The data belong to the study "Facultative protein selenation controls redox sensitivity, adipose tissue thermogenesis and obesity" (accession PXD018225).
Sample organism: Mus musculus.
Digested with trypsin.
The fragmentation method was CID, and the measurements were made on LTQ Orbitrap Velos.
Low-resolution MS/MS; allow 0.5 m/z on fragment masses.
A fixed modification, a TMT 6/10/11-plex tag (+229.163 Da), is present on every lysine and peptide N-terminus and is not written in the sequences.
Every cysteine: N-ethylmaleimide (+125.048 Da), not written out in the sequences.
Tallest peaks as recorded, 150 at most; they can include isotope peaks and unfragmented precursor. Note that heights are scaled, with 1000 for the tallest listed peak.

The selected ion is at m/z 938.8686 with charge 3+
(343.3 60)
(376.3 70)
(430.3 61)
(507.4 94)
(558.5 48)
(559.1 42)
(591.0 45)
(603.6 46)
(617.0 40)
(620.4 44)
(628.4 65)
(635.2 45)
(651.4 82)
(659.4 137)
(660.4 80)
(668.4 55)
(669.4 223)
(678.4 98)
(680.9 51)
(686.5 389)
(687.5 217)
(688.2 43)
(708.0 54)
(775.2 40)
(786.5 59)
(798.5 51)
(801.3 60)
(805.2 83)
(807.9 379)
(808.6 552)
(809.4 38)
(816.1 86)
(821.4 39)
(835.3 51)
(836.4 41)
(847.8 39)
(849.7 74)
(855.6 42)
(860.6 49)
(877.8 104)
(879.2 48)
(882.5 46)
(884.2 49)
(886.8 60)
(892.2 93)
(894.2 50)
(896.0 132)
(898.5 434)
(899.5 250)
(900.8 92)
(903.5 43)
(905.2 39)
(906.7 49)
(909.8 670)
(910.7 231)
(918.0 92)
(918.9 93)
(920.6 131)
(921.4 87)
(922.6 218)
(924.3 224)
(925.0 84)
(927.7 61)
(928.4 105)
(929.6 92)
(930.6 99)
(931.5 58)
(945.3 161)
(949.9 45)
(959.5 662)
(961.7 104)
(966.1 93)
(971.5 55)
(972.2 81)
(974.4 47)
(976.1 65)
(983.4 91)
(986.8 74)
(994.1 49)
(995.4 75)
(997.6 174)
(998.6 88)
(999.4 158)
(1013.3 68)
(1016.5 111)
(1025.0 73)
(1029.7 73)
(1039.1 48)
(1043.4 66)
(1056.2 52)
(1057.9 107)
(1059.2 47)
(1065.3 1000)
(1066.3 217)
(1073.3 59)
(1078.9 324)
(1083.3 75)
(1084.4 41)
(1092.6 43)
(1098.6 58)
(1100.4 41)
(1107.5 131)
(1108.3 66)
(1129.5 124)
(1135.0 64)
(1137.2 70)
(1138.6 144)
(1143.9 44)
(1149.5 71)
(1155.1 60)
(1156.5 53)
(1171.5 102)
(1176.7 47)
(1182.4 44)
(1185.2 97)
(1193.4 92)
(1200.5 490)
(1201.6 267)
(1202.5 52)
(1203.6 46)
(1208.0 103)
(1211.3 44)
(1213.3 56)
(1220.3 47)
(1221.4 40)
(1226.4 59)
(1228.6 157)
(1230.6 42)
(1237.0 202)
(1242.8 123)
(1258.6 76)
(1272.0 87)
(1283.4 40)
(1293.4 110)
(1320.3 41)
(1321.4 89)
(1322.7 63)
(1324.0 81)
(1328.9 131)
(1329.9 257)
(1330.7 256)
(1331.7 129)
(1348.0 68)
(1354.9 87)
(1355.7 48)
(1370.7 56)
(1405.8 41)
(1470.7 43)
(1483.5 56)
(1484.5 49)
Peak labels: 686.5 y7, 898.5 y9, 997.6 y10, 1354.9 y11, 678.4 y11(2+), 807.9 y13(2+), 1078.9 y18(2+), 1193.4 y20(2+), 1237.0 y21(2+), 343.3 b1, 430.3 b2, 659.4 b4, 1200.5 b9, 909.8 b12(2+), 959.5 b13(2+), 1065.3 b15(2+), 1242.8 b19(2+), 1129.5 y19(2+) or b16(2+), 687.5 y7+i, 899.5 y9+i, 998.6 y10+i, 1201.6 b9+i, 1355.7 y11+i
Interpretation: LSQTPESLDFLKVPDQGVAGVR
Posterior probability: 99%
Competing matches: n/a
Chemical formula: C120[13C]8H210N30[15N]2O38 | Monoisotopic mass: 2813.5693 Da | Precursor error: +5.2 ppm | Share of listed intensity explained: 38% | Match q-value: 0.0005 | Source protein: Unconventional myosin-Ie (Myo1e, E9Q634) | Position in protein: 1007-1028 | Organism: Mus musculus | Neutral mass: 2813.584 Da | Order taken from the database: Q3-T4, P5-D9, F10-L11, P14-D15, Q16-A19, G20-R22